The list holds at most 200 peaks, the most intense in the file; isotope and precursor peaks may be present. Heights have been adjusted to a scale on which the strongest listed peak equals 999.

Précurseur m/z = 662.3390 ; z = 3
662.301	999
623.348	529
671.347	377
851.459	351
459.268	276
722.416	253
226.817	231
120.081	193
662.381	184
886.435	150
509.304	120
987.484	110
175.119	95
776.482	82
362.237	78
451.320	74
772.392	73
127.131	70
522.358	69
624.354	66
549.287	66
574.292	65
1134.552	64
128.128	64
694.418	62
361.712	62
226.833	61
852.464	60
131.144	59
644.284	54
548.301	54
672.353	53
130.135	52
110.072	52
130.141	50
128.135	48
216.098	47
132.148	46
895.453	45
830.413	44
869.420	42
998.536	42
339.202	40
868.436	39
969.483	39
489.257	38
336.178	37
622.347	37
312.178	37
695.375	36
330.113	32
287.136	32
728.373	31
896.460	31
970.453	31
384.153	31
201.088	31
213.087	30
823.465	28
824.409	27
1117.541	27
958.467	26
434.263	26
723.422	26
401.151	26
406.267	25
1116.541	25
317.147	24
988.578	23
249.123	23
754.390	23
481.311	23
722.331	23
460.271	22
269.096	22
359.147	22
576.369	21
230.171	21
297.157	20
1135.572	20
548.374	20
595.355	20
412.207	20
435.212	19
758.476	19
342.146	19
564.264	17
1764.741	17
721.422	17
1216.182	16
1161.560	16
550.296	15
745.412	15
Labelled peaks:
- y1, 175.119
- y4, 459.268
- y5, 574.292
- y6, 671.347
- y6++, 336.178
- y7, 772.392
- y8, 886.435
- y9, 987.484
- y10, 1134.552
- b1, 362.237
- b2, 509.304
- b3, 623.348
- b4, 722.416
- b5, 851.459
- b6, 998.536
- y7-H2O, 754.390
- y8-H2O, 868.436
- y8-NH3, 869.420
- y8-NH3++, 435.212
- y9-H2O, 969.483
- y9-NH3, 970.453
- y10-H2O, 1116.541
- a2, 481.311
- a3, 595.355
- a4, 694.418
- a5, 823.465
- int PD, 213.087
- int TN, 216.098
- int FT, 249.123
- int TNT, 317.147
- int PDGN, 384.153
- imm(F), 120.081
- reporter ion, 127.131
- reporter ion, 128.128
- reporter ion, 128.135
- reporter ion, 130.135
- reporter ion, 130.141
- reporter ion, 131.144
- reporter ion, 132.148
- y4 M+1, 460.271
- b3 M+1, 624.354
- y6 M+1, 672.353
- b4 M+1, 723.422
- b5 M+1, 852.464
- y10-H2O M+1, 1117.541
Proposed sequence: [TMTpro]-GFNVEFTNTPDGNIR (0.99)
PTMs: a TMTpro tag on the N-terminus
Formula: C81[13C]7H134N22[15N]2O28
Error: -1.2 ppm
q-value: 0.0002
Protein match: Solute-binding protein family 3/N-terminal domain-containing protein (Bd0257, Q6MR42)
Organism: Bdellovibrio bacteriovorus
Further peaks fit a co-eluting peptide: [TMTpro]-ENFEAMQGFHAGWR (3+, m/z 661.99): y4 489.257, b2 548.301, b4 824.409, b5 895.453, y8 958.467

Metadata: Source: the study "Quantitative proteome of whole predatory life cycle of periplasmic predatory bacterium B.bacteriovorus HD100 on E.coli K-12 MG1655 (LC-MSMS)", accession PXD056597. Organism of origin: Bdellovibrio bacteriovorus HD100. Protease used: trypsin. The data come from Orbitrap Fusion Lumos.